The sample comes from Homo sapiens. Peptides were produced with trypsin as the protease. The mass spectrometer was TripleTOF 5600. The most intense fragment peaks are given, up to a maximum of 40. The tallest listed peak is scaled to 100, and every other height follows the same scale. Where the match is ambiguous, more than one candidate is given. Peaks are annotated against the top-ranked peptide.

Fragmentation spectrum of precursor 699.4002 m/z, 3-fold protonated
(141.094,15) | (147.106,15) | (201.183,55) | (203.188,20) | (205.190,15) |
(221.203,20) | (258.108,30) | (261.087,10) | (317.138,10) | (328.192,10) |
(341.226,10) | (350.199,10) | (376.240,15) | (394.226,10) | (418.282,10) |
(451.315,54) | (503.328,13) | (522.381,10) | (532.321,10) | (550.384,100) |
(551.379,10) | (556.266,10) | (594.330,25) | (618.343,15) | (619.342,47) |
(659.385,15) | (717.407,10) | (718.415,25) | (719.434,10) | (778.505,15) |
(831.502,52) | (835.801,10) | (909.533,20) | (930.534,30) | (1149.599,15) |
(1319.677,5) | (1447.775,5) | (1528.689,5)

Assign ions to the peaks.
- 328.192: internal DVL
- 451.315: y1
- 550.384: y2
- 619.342: b3
- 718.415: b4
- 778.505: y4
- 831.502: b5
- 909.533: y5
- 1149.599: y7-NH3
- 1447.775: b10

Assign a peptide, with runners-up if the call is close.
[iTRAQ8plex]-AQDVLVQEMEVVK[iTRAQ8plex] 99%

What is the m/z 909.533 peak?
The ion at m/z 909.533 is y5, corresponding to the last 5 residues (MEVVK), charge 1+.